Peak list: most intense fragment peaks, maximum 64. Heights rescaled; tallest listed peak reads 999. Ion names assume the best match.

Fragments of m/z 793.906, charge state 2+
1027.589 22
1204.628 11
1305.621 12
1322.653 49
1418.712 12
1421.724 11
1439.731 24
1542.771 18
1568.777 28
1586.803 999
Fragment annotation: y13 = 1418.712 | b13 = 1322.653 | b14 +V = 1421.724 | b13-NH3 = 1305.621 | precursor = 1586.803
Suggested sequence: APRQQGPGTGTRDVF
Confidence: 60%
Close rivals: other (confidence 40%)
Precursor neutral mass: 1585.797 Da

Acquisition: The specimen is from Homo sapiens. Conditions of this sample: strain: C1R.B*07:02; material: B-lymphoblastoid cells; genotype: transfected with HLA-B*07:02; treatment: uninfected; extract: HLA class I peptides immunopurified with W6/32 antibody; fraction: pool 3. These are peptides measured without any protease digest. Instrument = Q Exactive.